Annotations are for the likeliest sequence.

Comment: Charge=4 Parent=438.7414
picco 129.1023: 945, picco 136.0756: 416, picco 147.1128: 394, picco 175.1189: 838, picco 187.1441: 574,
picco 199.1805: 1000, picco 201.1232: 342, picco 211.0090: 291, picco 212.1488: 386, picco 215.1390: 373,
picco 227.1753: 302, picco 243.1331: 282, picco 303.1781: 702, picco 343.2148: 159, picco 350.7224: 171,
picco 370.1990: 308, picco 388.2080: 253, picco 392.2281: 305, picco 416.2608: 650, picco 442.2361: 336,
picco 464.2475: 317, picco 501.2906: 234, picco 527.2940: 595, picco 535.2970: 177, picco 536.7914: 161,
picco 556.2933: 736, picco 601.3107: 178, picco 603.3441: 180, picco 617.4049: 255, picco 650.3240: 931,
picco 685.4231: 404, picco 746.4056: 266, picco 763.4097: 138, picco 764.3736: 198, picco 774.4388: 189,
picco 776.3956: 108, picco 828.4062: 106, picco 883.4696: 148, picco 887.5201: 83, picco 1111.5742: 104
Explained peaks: 175.1189 [y1 +R], 303.1781 [y2 +Q], 416.2608 [y3 +L], 746.4056 [b6], 883.4696 [b7 +H], 442.2361 [b7++], 1111.5742 [b9 +VE], 556.2933 [b9++], 527.2940 [y4-NH3]
Putative peptide: KIEEVFHVEPQLQR
Conf.: good
Chemical formula: C79H126N22O23
Calculated mass: 1750.9366 Da
Precursor error: -0.1 ppm
Backbone bonds with an ion: 6 of 13
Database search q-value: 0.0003
Residues whose order the peaks leave open: K1-F6, V8-E9, P10-Q11

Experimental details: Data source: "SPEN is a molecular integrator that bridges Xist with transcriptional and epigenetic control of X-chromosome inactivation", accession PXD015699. The sample under study is from Mus musculus. Recorded for this sample: material: nuclear extract; extract: GFP-trap immunoprecipitate. The proteins underwent trypsin digestion. Instrument = Q Exactive HF-X; fragmentation = HCD.